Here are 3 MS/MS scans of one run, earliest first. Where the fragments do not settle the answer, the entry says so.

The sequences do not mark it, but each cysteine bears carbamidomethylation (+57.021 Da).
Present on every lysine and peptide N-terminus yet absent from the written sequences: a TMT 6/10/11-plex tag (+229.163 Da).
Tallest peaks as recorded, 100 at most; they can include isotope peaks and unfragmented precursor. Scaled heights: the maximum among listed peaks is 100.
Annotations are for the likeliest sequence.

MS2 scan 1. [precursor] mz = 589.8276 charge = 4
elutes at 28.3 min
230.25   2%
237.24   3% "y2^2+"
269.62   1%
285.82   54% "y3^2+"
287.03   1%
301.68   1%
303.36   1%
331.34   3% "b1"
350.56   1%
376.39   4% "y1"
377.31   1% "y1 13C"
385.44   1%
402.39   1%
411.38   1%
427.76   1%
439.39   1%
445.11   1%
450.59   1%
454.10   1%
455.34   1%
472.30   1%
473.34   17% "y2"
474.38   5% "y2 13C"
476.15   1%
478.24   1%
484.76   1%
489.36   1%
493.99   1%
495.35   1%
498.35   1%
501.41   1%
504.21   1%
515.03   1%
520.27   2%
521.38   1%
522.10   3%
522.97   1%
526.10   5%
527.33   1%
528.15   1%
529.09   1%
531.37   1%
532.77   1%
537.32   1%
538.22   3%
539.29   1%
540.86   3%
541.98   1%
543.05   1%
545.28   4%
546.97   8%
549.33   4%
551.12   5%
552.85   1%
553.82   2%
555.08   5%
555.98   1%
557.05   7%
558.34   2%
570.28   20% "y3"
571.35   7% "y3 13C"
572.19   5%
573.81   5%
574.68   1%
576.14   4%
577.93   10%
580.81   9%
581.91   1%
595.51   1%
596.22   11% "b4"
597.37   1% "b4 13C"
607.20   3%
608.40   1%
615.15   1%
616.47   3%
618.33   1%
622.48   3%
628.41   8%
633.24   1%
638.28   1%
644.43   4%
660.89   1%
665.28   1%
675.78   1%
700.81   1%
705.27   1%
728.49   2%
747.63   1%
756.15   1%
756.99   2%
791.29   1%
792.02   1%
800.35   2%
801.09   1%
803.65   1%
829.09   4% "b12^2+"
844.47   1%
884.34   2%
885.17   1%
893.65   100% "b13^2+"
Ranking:
1. TPPAPKT[+79.9663]PPSSGEPPK isolated at M+1 [65%]
2. TPPAPKTPPS[+79.9663]SGEPPK isolated at M+1 [20%]
3. TPPAPKTPPSS[+79.9663]GEPPK isolated at M+1 [10%]
The peaks do not settle the modification site.

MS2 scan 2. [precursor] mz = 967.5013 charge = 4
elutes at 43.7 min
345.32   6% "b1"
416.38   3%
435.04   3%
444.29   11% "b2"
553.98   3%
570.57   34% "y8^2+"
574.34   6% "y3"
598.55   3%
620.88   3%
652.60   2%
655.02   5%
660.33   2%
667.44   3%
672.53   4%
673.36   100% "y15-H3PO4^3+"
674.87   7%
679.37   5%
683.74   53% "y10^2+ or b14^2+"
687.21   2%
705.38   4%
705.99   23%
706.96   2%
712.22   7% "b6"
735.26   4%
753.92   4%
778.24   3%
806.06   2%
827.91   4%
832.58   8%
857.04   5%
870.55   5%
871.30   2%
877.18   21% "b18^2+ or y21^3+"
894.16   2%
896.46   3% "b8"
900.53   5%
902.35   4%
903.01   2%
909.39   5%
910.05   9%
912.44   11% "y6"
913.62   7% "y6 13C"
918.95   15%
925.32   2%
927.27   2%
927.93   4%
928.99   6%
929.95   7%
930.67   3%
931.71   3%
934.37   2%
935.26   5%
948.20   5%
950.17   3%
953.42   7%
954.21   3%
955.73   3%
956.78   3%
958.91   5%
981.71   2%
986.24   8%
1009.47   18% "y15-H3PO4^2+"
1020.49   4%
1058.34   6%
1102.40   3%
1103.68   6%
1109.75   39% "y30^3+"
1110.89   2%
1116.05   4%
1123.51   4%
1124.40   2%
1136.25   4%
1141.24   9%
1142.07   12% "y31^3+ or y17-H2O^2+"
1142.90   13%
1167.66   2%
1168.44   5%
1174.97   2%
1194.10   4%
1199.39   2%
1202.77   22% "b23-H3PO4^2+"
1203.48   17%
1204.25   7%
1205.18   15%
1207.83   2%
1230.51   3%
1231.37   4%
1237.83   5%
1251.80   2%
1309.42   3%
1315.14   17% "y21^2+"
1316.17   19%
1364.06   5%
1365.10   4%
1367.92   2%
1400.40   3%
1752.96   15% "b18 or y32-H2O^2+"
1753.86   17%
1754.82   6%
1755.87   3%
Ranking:
1. DVPGGGPSSSAPAGAEADGPKAS[+79.9663]PEARPQIPTK [99%]

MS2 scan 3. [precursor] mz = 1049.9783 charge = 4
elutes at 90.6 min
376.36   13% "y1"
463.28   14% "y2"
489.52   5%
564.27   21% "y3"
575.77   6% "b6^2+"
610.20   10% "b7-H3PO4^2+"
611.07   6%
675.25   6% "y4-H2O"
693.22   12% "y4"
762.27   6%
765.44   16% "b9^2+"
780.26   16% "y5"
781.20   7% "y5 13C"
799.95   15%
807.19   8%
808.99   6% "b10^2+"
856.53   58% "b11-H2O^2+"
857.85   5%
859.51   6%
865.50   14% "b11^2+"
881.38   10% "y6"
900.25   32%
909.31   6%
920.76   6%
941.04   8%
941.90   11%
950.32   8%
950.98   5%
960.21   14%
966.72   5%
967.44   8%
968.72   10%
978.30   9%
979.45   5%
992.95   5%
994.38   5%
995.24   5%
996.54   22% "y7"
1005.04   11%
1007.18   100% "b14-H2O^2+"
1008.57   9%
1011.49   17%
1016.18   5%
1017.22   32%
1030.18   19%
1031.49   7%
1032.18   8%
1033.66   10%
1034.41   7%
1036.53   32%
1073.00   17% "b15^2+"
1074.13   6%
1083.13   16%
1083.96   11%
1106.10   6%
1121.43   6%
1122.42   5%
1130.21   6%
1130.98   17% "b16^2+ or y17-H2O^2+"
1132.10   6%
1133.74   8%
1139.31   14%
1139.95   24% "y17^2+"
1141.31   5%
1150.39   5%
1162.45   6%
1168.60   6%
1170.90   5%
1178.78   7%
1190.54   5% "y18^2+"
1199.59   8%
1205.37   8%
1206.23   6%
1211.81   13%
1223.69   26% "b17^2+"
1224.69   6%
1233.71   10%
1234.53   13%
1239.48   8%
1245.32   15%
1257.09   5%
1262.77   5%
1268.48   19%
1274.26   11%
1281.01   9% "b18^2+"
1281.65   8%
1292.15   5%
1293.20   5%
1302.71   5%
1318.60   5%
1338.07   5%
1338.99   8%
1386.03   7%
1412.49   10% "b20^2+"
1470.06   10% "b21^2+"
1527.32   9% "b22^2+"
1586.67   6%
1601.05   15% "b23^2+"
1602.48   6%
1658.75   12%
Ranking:
1. KLEFSSS[+79.9663]PDSLSTINDWDDM[+15.9949]DDFDTSETSK isolated at M+1 [65%]
2. KLEFSSS[+79.9663]PDSLSTIN[+0.9840]DWDDM[+15.9949]DDFDTSETSK [25%]
3. KLEFSS[+79.9663]SPDSLSTINDWDDM[+15.9949]DDFDTSETSK isolated at M+1 [5%]

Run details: Sample: Homo sapiens. Nuclear/cytosolic fractionation; LysC/trypsin digestion, TMT labelling and pooling, Fe-NTA phosphopeptide enrichment, high-pH reversed-phase fractionation (6 fractions); nanoLC on Accucore150 C18, Orbitrap Fusion Lumos, SPS-MS3 TMT. Experimental condition: strain: HEK293T; material: cells; extract: phosphopeptide enrichment (Fe-NTA); fraction: 6. For digestion, trypsin was used. Instrument: Orbitrap Fusion Lumos (fragmentation by CID). Fragment masses are of low resolution, good to about 0.5 m/z.